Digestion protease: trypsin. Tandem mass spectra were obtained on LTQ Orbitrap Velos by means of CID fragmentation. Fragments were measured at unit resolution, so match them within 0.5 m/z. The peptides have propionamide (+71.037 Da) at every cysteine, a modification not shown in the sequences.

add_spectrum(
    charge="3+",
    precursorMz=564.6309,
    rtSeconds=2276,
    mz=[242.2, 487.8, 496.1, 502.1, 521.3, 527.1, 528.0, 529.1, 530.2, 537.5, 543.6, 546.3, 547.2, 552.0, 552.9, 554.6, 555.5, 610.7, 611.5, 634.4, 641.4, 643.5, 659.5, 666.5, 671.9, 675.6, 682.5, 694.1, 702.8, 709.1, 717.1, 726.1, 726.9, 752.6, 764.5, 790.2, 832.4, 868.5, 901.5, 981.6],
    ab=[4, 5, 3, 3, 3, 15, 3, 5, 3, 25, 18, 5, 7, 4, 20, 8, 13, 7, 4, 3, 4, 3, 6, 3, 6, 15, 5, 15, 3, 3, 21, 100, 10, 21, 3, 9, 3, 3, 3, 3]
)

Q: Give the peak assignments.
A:
mz,ion
554.6,y4
641.4,y5 +S
487.8,y8^2 +SM(ox)V
537.5,y9^2 +V
675.6,y11^2 +EF
726.1,y12^2 +T
790.2,y13^2 +K
242.2,b2 +IK
702.8,b12^2
717.1,y12-H2O^2
694.1,b12-H2O^2

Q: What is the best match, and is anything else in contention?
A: IKTEFVSM(ox)VSHELR
Assignment confidence: 0.99